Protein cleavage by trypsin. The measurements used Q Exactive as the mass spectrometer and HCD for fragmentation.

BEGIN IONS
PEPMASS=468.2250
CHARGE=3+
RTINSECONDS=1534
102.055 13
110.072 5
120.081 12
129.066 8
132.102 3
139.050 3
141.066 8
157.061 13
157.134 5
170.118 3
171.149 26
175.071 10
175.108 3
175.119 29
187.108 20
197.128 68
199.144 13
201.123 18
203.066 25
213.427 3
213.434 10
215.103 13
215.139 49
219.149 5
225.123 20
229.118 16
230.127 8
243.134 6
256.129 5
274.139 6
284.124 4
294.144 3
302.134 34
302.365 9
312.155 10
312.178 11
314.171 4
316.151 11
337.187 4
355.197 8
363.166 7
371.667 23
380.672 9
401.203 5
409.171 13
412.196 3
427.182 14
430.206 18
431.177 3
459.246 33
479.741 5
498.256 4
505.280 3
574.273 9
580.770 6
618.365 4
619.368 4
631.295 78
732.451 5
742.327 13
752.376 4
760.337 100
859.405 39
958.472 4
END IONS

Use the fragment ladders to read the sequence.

The precursor sits at m/z 468.2250 with charge 3+, so the neutral mass is 1401.653 Da.

y series from the C-terminal end, starting value H2O + H+ (19.018):
y1 175.119: +156.101 = R
y2 312.178: +137.059 = H
y3 459.246: +147.068 = F
y4 574.273: +115.027 = D
y5 631.295: +57.022 = G
y6 760.337: +129.042 = E
y7 859.405: +99.068 = V
y8 958.472: +99.067 = V
Whole peptide (MH+) minus the last y ion: 444.19 = an open gap

These steps get as far as <444.19>VVEGDFHR, leaving the gaps open.

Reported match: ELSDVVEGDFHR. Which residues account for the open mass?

ELSD accounts for the 444.19 gap (calc. 444.186).
Peptide mass: 1401.652 Da (calculated).

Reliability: 99%
Peak labels: 760.337: y6, 631.295: y5, 215.139: a2, 859.405: y7, 302.134: internal SDV, 459.246: y3, 175.119: y1, 171.149: internal VV-CO, 203.066: internal SD, 371.667: y6-H2O 2+, 225.123: b2-H2O, 187.108: internal DV-CO, 430.206: y7 2+, 201.123: internal LS, 229.118: internal VE, 427.182: b4-H2O, 102.055: a1, 742.327: y6-H2O, 215.103: internal DV, 199.144: internal VV, 120.081: immonium F, 312.178: y2, 316.151: y5 2+, 312.155: b3-H2O, 175.071: internal SD-CO, 380.672: y6 2+, 574.273: y4, 230.127: y3 2+, 243.134: b2, 580.770: y10 2+, 401.203: internal SDVV, 479.741: y8 2+, 110.072: immonium H, 284.124: internal SDV-H2O, 314.171: internal DVV, 958.472: y8